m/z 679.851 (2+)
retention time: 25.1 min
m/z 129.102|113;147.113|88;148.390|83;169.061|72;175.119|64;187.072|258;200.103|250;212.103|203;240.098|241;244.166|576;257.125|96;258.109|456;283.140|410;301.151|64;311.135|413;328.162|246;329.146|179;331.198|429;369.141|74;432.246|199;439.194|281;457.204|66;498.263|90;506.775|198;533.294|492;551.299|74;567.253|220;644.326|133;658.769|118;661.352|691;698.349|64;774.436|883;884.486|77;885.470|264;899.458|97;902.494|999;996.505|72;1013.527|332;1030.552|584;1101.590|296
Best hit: EGAAQQLQTTSPK (confident)
Modifications: none; Elemental formula: C56H95N17O22; Theoretical neutral mass: 1357.6838 Da; Explained intensity: 89%; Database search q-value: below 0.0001; Precursor neutral mass: 1357.687 Da; Residues the ladder does not order: E1-G2
Marked peaks:
m/z 129.102|113 <y1-H2O>;147.113|88 <y1>;148.390|83 <unknown>;169.061|72 <b2-H2O>;175.119|64 <unknown>;187.072|258 <b2>;200.103|250 <int AQ>;212.103|203 <unknown>;240.098|241 <b3-H2O>;244.166|576 <y2>;257.125|96 <int QQ>;258.109|456 <b3>;283.140|410 <unknown>;301.151|64 <a4>;311.135|413 <b4-H2O>;328.162|246 <int AQQ>;329.146|179 <b4>;331.198|429 <y3>;369.141|74 <unknown>;432.246|199 <y4>;439.194|281 <b5-H2O>;457.204|66 <b5>;498.263|90 <unknown>;506.775|198 <y9-H2O++>;533.294|492 <y5>;551.299|74 <y10++>;567.253|220 <b6-H2O>;644.326|133 <y6-NH3>;658.769|118 <unknown>;661.352|691 <y6>;698.349|64 <b7>;774.436|883 <y7>;884.486|77 <y8-H2O>;885.470|264 <y8-NH3>;899.458|97 <unknown>;902.494|999 <y8>;996.505|72 <unknown>;1013.527|332 <y9-NH3>;1030.552|584 <y9>;1101.590|296 <y10>

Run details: The origin of the sample is Cricetulus griseus. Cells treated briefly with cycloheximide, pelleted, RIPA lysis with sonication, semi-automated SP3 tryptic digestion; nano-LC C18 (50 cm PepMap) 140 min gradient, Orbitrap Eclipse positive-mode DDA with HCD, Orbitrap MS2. Sample conditions: strain: CHO-K1GS (non-antibody producing); material: cell pellet; medium: CD FortiCHO with 4 mM L-glutamine; treatment: cycloheximide before harvest; dose: 100 µg/ml for 5 min; time: 96 h (exponential phase). The digest was prepared with trypsin. MS2 spectra: HCD, acquired on Orbitrap Eclipse.